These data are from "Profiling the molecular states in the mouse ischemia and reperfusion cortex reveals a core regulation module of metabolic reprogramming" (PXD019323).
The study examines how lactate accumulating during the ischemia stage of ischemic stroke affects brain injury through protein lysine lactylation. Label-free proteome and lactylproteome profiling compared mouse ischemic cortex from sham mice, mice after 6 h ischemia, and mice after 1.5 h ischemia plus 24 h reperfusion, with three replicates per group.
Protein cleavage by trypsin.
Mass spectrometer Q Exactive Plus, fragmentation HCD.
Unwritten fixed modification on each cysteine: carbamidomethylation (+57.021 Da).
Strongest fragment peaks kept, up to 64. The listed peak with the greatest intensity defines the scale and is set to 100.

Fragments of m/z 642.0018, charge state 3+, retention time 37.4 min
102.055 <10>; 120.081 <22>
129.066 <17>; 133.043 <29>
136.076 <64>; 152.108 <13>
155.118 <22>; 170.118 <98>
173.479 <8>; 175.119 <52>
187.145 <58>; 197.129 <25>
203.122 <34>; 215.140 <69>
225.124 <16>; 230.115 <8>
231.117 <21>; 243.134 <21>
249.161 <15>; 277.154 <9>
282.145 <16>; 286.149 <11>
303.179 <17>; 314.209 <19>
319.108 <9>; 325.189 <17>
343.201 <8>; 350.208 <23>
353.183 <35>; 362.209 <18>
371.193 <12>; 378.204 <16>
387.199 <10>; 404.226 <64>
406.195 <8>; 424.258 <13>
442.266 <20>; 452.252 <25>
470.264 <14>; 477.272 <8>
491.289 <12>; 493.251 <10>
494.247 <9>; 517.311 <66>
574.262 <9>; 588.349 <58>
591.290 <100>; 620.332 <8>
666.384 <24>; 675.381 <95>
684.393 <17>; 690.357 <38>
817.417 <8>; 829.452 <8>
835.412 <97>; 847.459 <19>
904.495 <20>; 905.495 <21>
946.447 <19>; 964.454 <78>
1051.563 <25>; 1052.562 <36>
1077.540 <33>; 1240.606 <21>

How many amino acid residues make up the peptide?
A total of 16 residues.

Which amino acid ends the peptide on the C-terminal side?
R = arginine.

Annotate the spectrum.
mz,ion
102.06,a1
129.07,int. GA
133.04,Imm-C(cam)
136.08,Imm-Y
175.12,y1
215.14,a2
225.12,b2-H2O
230.12,int. TQ
243.13,b2
249.16,int. YL-CO
277.15,int. YL
282.15,b3-H2O
286.15,y2-NH3
303.18,y2
314.21,int. VK[hydroxyisobutyryl]
319.11,int. CSA
343.20,a4
350.21,int. K[hydroxyisobutyryl]Y-CO
353.18,b4-H2O
371.19,b4
378.20,int. K[hydroxyisobutyryl]Y
387.20,y3-NH3
404.23,y3
442.27,a5
452.25,b5-H2O
470.26,b5
477.27,int. VK[hydroxyisobutyryl]Y
491.29,int. K[hydroxyisobutyryl]YL
517.31,y4
588.35,y5
620.33,int. K[hydroxyisobutyryl]YLE
666.38,b6-H2O
675.38,y6
684.39,b6
829.45,b7-H2O
835.41,y7
847.46,b7
946.45,y8-H2O
964.45,y8
1077.54,y9
1240.61,y10

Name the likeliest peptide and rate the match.
EIGAVK[hydroxyisobutyryl]YLECSALTQR
Reliability: 90%

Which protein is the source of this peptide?
Ras-related C3 botulinum toxin substrate 1 (Rac1, P63001), residues 148 to 163.

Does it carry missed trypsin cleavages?
No, none.